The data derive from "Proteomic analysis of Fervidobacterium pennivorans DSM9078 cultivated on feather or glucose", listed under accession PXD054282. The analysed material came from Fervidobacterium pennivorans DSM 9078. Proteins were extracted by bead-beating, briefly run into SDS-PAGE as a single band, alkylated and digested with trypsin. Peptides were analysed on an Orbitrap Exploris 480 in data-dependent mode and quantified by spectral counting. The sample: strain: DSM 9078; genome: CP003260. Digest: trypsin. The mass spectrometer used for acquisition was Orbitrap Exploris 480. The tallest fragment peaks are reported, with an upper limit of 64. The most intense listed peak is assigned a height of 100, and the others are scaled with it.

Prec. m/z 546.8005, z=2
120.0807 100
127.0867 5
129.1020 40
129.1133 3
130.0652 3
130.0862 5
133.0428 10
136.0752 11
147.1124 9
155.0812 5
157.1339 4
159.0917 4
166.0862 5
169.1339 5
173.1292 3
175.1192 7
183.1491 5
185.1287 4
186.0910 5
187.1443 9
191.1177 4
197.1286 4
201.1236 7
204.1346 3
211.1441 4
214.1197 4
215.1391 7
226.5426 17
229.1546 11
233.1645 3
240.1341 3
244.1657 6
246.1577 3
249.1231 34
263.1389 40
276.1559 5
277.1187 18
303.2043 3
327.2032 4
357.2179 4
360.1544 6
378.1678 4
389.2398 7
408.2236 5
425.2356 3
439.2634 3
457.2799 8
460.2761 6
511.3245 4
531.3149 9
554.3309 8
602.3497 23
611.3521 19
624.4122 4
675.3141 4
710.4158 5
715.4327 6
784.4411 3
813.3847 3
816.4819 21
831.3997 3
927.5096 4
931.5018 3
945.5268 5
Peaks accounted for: 120.0807 is imm. F, 129.1020 is y1-H2O, 249.1231 is a2, 602.3497 is y6, 816.4819 is y8, 277.1187 is b2, 187.1443 is internal TI-CO, 147.1124 is y1, 531.3149 is y5, 215.1391 is internal TI, 389.2398 is y3, 460.2761 is y4, 715.4327 is y7, 360.1544 is b3-H2O, 276.1559 is y2, 130.0862 is y1-NH3, 945.5268 is y9, 185.1287 is internal IA, 197.1286 is internal TI-H2O, 327.2032 is internal IAAA, 214.1197 is internal AAA, 927.5096 is y9-H2O, 157.1339 is internal IA-CO, 378.1678 is b3
Possible sequences:
* FETIAAALEK	firm
Modified residues: none
Precursor error: +0.2 ppm
Intensity explained: 57%
Backbone bonds with an ion: 9 of 9
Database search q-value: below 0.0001
Neutral mass: 1091.586 Da
Residues whose order the peaks leave open: none